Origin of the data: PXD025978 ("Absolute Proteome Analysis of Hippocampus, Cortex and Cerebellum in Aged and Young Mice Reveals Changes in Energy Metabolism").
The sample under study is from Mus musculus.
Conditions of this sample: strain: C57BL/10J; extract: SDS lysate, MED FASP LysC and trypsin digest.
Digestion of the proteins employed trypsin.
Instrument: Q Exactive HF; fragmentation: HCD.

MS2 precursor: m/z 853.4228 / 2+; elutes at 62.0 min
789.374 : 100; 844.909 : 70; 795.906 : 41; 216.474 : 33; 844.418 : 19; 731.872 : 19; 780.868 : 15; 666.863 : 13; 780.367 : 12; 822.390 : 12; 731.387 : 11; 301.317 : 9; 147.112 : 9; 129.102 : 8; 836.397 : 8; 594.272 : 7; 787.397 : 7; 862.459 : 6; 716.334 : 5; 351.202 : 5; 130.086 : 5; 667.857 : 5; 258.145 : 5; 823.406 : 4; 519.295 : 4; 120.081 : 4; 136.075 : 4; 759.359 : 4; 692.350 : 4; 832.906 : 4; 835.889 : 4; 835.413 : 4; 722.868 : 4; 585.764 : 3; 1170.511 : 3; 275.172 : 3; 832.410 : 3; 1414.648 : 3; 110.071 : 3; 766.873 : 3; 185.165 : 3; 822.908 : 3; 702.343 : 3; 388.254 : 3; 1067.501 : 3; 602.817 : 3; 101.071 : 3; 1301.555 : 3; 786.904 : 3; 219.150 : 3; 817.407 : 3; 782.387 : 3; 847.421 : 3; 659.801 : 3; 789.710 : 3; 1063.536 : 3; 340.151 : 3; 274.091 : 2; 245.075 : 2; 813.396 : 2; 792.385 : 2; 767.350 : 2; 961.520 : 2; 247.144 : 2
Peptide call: DEELRRMQEMLQK, 99%
Monoisotopic mass: 1704.8287 Da
Mass error: +1.4 ppm
Share of listed intensity explained: 50%
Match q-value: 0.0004
Precursor neutral mass: 1704.831 Da
Fragment annotation:
789.374 : 100 (?); 844.909 : 70 (precursor-NH3++); 795.906 : 41 (y12++); 216.474 : 33 (?); 844.418 : 19 (precursor-H2O++); 731.872 : 19 (?); 780.868 : 15 (b12++ isotope); 666.863 : 13 (y10++); 780.367 : 12 (b12++); 822.390 : 12 (?); 731.387 : 11 (y11++); 301.317 : 9 (?); 147.112 : 9 (y1+); 129.102 : 8 (y1-H2O+); 836.397 : 8 (?); 594.272 : 7 (b9++); 787.397 : 7 (y12-NH3++); 862.459 : 6 (?); 716.334 : 5 (b11++); 351.202 : 5 (?); 130.086 : 5 (y1-NH3+); 667.857 : 5 (?); 258.145 : 5 (y2-NH3+); 823.406 : 4 (?); 519.295 : 4 (y4+); 120.081 : 4 (?); 136.075 : 4 (?); 759.359 : 4 (y6-NH3+); 692.350 : 4 (?); 832.906 : 4 (?); 835.889 : 4 (?); 835.413 : 4 (?); 722.868 : 4 (y11-NH3++); 585.764 : 3 (b9-NH3++); 1170.511 : 3 (b9-NH3+); 275.172 : 3 (y2+); 832.410 : 3 (?); 1414.648 : 3 (b11-NH3+); 110.071 : 3 (?); 766.873 : 3 (?); 185.165 : 3 (?); 822.908 : 3 (?); 702.343 : 3 (?); 388.254 : 3 (y3+); 1067.501 : 3 (?); 602.817 : 3 (?); 101.071 : 3 (imm Q); 1301.555 : 3 (b10-NH3+); 786.904 : 3 (y12-H2O++); 219.150 : 3 (?); 817.407 : 3 (?); 782.387 : 3 (b6-NH3+); 847.421 : 3 (?); 659.801 : 3 (b10++); 789.710 : 3 (?); 1063.536 : 3 (y8+); 340.151 : 3 (?); 274.091 : 2 (?); 245.075 : 2 (b2+); 813.396 : 2 (?); 792.385 : 2 (?); 767.350 : 2 (?); 961.520 : 2 (?); 247.144 : 2 (?)